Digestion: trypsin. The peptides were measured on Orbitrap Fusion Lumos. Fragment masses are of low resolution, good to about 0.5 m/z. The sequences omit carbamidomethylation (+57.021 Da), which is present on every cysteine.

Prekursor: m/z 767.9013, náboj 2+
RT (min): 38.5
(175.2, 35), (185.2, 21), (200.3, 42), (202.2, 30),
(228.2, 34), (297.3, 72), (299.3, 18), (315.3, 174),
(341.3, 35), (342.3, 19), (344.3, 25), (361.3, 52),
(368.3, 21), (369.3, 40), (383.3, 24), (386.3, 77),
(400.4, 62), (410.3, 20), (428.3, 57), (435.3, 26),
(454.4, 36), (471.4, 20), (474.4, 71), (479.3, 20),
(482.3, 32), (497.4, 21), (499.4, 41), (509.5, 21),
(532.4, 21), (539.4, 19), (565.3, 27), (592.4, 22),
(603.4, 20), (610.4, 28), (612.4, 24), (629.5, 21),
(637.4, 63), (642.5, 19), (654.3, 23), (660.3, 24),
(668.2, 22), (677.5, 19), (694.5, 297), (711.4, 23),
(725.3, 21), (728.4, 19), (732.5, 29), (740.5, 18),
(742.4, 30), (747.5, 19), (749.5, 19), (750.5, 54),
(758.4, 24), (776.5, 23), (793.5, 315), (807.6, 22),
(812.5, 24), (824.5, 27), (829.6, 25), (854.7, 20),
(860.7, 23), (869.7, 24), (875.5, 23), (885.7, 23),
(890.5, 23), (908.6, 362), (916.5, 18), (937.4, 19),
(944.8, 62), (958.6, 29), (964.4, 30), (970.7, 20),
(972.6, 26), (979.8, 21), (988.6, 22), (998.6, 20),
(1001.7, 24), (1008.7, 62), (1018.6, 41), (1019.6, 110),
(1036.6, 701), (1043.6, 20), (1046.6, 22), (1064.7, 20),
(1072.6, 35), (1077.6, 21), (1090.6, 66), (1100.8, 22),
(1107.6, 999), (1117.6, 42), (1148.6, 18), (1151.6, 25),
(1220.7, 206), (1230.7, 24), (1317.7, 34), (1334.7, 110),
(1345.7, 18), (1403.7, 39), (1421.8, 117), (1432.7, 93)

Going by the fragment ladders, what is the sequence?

Taking the precursor at m/z 767.9013 with its charge of 2+, we get a neutral mass of 1533.788 Da.

y series from the C-terminal end, starting value H2O + H+ (19.018):
y1 175.2: +156.2 = R
y2 361.3: +186.1 = W
y3 474.4: +113.1 = L/I
y4 637.4: +163.0 = Y
y5 694.5: +57.1 = G
y6 793.5: +99.0 = V
y7 908.6: +115.1 = D
y8 1036.6: +128.0 = K/Q
y9 1107.6: +71.0 = A
y10 1220.7: +113.1 = L/I
y11 1334.7: +114.0 = N
y12 1421.8: +87.1 = S
Difference between MH+ and the last y ion: 113.0 = L/I

From the N-terminus, the b series, with one proton (1.007) as its origin:
b? 315.3: +314.3 = maybe K/Q + W; order not shown
b? 428.3: +113.0 = L/I
b? 499.4: +71.1 = A
b? 742.4: +243.0 = maybe D + K/Q, or E + N, or G + W, or R + S; order not shown

Result: ISNLAQDVGYLWR, 1533.794 Da (calculated). The masses do not tell L from I or K from Q, so that choice is not read from the ladders.

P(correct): 99%
Peak assignments:
175.2 y1
297.3 b3-18
315.3 b3
344.3 y2-17
361.3 y2
400.4 a4
410.3 b4-18
428.3 b4
471.4 a5
474.4 y3
482.3 b5-17
499.4 b5
610.4 b6-17
637.4 y4
694.5 y5
711.4 y12^2
725.3 b7-17
742.4 b7
776.5 y6-17
793.5 y6
824.5 b8-17
890.5 y7-18
908.6 y7
1018.6 y8-18
1019.6 y8-17
1036.6 y8
1043.6 b10-18
1090.6 y9-17
1107.6 y9
1220.7 y10
1317.7 y11-17
1334.7 y11
1403.7 y12-18
1421.8 y12